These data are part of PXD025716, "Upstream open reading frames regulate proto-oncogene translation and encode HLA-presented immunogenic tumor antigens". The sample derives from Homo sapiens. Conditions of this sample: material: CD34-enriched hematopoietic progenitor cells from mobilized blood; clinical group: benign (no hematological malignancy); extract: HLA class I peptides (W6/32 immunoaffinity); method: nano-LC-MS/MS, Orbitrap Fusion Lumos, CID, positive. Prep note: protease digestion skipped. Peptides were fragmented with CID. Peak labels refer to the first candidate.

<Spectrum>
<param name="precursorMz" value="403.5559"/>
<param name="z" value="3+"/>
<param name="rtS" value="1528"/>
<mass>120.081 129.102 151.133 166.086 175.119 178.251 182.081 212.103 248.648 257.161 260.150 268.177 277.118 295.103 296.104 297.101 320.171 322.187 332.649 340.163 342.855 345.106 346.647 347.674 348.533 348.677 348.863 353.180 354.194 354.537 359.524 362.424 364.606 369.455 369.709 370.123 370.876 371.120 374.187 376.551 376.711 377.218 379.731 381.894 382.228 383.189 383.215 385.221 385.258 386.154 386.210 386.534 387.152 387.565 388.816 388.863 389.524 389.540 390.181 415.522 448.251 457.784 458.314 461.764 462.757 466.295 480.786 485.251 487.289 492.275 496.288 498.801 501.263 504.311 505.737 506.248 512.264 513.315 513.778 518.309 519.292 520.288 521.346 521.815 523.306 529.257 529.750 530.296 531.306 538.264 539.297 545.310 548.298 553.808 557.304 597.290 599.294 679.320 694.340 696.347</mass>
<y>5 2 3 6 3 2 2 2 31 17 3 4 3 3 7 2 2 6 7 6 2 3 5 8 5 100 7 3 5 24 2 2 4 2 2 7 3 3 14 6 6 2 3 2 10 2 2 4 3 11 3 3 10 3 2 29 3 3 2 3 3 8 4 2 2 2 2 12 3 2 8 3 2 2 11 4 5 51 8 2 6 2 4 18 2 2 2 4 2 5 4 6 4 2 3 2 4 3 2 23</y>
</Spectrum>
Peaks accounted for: [(166.086, "y(1)"), (322.187, "y(2)"), (485.251, "y(3)"), (599.294, "y(4)"), (696.347, "y(5)"), (348.677, "y(5)^2"), (513.315, "b(4)"), (257.161, "b(4)^2"), (679.320, "y(5)-17"), (340.163, "y(5)-17^2"), (268.177, "b(2)-17"), (496.288, "b(4)-17"), (248.648, "b(4)-17^2"), (354.194, "b(6)-17^2"), (513.778, "b(8)-17^2"), (212.103, "internal PN"), (320.171, "internal YR"), (385.221, "internal RID"), (120.081, "imm. F")]
Proposed peptide: KRIDPNYRF 99%
Precursor error: -0.3 ppm
Bonds covered: 5 of 8
Protein match: Triacylglycerol hydrolase DDHD2 (DDHD2, O94830)
Organism: Homo sapiens
Neutral mass: 1207.646 Da
Stretches of unproven order: K1-D4